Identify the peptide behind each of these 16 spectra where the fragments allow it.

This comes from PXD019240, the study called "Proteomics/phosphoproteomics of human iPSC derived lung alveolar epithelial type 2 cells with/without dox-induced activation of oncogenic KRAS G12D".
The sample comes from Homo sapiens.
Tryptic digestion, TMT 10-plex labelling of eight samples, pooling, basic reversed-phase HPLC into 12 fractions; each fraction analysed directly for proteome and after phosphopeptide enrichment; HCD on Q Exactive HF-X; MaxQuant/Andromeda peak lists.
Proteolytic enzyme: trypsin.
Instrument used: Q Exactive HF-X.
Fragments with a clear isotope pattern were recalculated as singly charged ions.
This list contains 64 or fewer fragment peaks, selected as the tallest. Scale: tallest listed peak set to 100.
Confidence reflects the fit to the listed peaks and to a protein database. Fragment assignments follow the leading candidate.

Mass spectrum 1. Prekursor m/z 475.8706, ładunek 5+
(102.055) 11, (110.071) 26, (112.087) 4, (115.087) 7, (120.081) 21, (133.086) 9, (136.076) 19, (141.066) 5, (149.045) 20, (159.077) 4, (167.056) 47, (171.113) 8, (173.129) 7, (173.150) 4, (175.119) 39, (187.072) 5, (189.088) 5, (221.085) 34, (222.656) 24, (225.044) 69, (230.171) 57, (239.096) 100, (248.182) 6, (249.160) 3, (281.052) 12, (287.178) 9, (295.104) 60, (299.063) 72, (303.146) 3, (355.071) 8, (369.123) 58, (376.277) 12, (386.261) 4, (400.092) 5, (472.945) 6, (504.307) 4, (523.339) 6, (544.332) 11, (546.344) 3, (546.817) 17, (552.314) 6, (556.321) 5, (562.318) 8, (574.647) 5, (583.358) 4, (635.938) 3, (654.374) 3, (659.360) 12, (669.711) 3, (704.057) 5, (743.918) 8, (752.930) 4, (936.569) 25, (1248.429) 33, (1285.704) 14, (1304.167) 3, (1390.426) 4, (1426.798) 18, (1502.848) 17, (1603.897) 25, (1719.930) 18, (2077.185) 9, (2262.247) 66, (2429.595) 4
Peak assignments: no ion series assigned
Peptide candidates: unknown

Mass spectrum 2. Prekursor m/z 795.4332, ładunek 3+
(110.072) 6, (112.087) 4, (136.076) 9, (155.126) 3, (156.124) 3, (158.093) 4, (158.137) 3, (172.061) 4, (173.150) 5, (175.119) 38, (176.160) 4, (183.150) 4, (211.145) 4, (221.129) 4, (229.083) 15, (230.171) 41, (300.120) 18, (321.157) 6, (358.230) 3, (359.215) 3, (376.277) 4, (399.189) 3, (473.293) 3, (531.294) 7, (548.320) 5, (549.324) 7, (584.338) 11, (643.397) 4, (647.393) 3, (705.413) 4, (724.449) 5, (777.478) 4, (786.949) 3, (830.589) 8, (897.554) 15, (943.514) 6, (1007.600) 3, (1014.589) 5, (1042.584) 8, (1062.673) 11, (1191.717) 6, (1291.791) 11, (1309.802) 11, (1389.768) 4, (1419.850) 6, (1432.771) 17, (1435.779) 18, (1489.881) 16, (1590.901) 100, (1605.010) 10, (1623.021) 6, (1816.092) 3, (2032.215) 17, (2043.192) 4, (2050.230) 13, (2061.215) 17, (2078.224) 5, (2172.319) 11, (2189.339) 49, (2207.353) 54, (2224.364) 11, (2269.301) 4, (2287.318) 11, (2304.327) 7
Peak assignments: no ion series assigned
Peptide candidates: unassigned

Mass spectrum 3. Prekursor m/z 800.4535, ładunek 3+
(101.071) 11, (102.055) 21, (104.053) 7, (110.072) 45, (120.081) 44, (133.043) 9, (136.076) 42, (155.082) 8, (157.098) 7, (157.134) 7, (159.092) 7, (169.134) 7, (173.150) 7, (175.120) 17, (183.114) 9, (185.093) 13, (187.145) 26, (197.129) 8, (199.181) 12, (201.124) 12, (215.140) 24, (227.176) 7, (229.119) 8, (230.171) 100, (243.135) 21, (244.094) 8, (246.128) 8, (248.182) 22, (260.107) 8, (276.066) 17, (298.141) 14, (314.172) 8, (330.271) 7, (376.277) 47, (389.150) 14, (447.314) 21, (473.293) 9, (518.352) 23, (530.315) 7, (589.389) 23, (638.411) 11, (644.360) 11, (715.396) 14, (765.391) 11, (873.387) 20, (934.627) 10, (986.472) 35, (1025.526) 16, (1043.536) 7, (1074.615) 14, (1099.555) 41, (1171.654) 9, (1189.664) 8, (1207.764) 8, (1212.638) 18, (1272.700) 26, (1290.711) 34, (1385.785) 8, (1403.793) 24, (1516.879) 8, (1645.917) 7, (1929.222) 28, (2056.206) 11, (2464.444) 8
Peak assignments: no ion series assigned
Peptide candidates: unidentified

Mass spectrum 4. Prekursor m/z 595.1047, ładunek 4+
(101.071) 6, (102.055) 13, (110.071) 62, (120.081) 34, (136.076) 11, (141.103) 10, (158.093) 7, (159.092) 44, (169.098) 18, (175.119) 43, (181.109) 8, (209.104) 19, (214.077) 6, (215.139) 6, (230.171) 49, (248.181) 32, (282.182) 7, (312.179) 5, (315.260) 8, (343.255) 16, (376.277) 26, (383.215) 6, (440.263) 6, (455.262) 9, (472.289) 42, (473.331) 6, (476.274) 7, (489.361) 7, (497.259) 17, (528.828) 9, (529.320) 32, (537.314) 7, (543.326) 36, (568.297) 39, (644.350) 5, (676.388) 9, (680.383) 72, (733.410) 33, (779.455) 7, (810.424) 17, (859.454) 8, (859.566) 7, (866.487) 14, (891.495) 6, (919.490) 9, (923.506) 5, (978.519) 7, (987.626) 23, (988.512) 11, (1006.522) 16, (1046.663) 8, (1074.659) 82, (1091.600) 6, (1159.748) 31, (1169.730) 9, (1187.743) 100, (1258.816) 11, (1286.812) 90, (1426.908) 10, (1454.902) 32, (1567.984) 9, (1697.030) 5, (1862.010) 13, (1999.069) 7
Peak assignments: no ion series assigned
Peptide candidates: none found

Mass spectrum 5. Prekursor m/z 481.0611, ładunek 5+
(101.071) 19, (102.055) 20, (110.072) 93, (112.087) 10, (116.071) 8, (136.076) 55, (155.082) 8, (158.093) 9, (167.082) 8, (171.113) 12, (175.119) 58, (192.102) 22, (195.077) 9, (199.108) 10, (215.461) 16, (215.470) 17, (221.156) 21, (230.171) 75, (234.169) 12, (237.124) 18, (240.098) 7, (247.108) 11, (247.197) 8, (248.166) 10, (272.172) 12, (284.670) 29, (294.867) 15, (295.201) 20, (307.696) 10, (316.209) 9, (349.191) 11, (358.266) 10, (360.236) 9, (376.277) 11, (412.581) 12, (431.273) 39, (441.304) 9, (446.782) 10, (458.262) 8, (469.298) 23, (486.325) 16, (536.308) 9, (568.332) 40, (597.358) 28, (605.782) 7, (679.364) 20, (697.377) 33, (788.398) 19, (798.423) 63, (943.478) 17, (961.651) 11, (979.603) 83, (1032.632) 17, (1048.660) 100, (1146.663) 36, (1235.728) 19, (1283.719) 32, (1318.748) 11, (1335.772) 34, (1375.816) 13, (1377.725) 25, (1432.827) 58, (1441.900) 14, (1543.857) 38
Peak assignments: no ion series assigned
Peptide candidates: none found

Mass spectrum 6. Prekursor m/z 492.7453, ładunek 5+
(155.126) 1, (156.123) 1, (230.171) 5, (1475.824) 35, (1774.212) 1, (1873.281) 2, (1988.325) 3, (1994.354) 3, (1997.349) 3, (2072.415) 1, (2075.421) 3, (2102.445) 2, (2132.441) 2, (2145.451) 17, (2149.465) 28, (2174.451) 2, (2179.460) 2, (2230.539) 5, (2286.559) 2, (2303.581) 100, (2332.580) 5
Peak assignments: no ion series assigned
Peptide candidates: no confident match

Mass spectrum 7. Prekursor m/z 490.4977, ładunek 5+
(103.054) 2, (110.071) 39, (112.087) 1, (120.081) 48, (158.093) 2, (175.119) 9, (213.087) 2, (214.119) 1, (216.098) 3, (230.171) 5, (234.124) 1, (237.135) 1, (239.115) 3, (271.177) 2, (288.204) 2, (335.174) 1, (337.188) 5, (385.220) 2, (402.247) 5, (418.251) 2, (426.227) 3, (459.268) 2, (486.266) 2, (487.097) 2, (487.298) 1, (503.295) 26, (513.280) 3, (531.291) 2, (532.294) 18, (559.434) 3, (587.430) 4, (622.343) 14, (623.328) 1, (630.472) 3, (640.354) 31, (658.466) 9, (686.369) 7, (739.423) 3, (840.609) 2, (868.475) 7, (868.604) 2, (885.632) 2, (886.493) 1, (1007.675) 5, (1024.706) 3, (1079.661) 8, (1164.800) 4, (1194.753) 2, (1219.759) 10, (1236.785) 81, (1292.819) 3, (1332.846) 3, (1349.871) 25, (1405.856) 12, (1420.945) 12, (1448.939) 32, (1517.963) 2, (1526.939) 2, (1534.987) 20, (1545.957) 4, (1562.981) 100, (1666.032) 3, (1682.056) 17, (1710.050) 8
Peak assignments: no ion series assigned
Peptide candidates: not identified

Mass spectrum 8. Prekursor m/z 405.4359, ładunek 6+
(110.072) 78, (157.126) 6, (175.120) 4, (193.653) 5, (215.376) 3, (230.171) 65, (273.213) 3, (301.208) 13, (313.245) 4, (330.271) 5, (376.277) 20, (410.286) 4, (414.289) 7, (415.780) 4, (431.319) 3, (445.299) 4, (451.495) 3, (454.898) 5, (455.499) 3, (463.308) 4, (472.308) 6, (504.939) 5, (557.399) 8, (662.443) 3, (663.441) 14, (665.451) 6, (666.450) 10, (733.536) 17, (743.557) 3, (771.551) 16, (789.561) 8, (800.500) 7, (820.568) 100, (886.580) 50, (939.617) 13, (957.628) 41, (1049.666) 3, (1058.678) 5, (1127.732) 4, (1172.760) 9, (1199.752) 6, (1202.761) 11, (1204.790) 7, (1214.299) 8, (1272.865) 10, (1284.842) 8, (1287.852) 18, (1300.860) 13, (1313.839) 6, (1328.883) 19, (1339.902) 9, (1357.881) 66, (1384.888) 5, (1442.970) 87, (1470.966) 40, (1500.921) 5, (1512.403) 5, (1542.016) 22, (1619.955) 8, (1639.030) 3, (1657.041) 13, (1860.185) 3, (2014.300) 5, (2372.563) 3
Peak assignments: no ion series assigned
Peptide candidates: unidentified

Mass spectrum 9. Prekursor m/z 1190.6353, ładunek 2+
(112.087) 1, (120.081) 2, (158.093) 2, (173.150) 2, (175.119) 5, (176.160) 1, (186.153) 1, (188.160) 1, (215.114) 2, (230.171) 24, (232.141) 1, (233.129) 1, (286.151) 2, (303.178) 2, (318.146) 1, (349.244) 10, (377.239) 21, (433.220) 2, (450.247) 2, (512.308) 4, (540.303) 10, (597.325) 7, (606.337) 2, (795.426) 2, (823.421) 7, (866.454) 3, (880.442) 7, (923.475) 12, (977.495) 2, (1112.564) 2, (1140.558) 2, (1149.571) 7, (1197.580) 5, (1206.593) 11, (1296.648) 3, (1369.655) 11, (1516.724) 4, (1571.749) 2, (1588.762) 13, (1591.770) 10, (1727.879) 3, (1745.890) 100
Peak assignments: no ion series assigned
Peptide candidates: none found

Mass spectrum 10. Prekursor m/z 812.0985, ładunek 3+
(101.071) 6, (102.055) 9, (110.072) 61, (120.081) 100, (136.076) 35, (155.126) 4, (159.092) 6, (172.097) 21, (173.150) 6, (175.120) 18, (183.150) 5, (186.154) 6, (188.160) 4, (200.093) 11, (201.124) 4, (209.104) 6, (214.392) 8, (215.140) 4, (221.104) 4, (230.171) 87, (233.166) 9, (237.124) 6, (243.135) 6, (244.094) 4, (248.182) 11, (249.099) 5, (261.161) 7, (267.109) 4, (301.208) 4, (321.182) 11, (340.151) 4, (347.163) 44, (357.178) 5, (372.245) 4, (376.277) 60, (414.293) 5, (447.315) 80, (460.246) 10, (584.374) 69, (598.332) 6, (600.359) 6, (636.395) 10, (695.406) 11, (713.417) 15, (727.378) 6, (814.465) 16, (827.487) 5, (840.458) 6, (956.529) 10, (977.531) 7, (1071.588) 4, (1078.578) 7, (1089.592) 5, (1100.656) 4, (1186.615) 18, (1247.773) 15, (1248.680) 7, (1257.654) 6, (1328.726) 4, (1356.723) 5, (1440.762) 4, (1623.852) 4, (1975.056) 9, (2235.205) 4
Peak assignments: 175.120 y1, 347.163 y3, 460.246 y4, 1356.723 b10, 1328.726 a10, 101.071 Q immonium, 102.055 E immonium, 136.076 Y immonium
Peptide candidates:
1. [+229.1629]-LC[+57.0215]GRGLQERGEALAAYLDGR (prob. 45%)
2. something unlisted (prob. 55%)

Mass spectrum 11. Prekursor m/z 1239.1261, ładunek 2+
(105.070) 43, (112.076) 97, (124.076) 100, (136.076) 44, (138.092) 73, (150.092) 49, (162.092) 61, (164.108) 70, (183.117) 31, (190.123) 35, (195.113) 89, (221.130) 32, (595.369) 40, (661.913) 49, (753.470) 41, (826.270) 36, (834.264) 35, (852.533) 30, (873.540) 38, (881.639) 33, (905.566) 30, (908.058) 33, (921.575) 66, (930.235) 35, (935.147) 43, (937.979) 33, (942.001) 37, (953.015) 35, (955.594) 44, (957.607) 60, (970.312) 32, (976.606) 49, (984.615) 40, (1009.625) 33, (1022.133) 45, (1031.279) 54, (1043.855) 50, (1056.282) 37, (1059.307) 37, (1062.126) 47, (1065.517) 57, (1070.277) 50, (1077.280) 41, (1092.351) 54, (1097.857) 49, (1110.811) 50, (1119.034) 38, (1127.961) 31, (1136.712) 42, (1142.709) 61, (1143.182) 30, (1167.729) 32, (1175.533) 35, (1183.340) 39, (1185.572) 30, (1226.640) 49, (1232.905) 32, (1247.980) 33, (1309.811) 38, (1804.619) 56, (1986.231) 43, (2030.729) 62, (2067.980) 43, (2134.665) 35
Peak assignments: no ion series assigned
Peptide candidates:
1. [+229.1629]-LSSTTPTHQESM[+15.9949]NTGTLASLR (prob. 60%)
2. something unlisted (prob. 40%)

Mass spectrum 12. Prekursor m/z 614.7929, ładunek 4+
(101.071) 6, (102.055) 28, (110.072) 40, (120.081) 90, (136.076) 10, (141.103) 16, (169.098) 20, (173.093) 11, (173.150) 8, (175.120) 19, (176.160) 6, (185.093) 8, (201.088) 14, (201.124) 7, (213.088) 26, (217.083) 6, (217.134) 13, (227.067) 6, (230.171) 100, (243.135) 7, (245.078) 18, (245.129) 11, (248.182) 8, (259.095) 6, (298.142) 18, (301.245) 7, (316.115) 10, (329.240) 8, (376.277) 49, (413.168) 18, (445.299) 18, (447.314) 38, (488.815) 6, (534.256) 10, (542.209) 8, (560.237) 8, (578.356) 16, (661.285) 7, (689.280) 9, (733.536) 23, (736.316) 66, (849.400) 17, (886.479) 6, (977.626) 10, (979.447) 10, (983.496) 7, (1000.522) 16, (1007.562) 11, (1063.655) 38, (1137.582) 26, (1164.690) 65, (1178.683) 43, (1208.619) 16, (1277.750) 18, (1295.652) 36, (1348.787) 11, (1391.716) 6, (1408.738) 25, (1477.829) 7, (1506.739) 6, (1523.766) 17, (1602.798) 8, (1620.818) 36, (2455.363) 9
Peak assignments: no ion series assigned
Peptide candidates: none found

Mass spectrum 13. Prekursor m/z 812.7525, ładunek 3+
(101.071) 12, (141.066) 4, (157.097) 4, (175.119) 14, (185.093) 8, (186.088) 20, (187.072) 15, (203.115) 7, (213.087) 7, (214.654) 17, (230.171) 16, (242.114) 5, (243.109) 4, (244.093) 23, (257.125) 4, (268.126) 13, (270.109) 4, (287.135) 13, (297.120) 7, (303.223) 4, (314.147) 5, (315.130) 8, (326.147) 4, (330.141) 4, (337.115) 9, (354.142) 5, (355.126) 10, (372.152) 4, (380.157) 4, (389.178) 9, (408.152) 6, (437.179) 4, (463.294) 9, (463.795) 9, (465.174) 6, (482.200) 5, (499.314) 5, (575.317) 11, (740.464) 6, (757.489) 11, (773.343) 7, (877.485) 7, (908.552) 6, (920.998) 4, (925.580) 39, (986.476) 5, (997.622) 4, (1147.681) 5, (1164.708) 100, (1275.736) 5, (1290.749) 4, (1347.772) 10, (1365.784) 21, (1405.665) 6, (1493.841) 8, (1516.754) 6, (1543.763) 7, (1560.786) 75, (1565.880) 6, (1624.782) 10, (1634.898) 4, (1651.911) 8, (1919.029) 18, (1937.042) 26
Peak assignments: no ion series assigned
Peptide candidates: no reliable match

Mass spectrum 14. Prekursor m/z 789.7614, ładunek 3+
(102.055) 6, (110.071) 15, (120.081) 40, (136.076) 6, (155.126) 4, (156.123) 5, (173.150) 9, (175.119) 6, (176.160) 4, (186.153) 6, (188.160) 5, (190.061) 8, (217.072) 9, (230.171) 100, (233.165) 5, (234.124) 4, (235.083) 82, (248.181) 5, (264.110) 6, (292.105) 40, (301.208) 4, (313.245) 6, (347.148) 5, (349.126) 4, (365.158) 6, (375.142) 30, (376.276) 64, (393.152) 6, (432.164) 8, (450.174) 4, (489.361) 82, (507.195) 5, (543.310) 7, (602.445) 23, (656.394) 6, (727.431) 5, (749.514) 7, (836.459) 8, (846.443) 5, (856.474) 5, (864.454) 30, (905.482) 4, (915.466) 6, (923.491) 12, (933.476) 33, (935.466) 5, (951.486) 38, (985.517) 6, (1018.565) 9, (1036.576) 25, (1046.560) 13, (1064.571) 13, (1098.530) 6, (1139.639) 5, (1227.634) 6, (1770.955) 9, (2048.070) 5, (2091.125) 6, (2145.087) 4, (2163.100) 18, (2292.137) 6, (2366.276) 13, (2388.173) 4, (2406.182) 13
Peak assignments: no ion series assigned
Peptide candidates: no peptide assigned

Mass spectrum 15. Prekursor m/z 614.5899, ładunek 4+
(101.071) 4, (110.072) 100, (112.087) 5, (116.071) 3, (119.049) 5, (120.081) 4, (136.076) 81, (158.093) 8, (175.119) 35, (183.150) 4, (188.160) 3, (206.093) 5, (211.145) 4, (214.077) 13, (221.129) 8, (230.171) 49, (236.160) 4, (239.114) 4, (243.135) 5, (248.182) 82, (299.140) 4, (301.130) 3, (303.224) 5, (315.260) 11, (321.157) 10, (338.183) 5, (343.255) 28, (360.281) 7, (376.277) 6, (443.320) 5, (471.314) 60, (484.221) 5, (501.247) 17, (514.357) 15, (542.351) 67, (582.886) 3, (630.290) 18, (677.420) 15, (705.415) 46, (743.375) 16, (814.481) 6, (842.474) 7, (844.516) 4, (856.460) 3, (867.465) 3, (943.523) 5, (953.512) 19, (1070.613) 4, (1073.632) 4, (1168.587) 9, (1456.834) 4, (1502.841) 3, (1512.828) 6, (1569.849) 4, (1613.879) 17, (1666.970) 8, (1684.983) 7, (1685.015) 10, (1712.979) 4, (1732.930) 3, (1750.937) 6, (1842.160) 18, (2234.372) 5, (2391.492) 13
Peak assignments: no ion series assigned
Peptide candidates: no confident match

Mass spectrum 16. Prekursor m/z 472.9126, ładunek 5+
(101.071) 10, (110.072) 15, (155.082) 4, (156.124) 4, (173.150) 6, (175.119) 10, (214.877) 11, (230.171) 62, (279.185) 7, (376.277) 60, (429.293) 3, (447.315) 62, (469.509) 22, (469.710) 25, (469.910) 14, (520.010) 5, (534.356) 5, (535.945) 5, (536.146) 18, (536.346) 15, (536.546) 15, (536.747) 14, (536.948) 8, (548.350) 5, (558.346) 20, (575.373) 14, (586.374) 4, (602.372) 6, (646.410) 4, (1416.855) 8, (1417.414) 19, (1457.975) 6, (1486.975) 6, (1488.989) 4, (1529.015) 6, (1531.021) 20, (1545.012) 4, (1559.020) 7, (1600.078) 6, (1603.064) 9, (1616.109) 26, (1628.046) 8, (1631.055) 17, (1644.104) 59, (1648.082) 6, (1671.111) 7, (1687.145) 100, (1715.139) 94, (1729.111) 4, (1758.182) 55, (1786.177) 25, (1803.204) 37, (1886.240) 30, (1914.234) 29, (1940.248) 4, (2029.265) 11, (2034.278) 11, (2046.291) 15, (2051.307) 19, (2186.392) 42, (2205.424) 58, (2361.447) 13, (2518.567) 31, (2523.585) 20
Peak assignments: no ion series assigned
Peptide candidates: no reliable match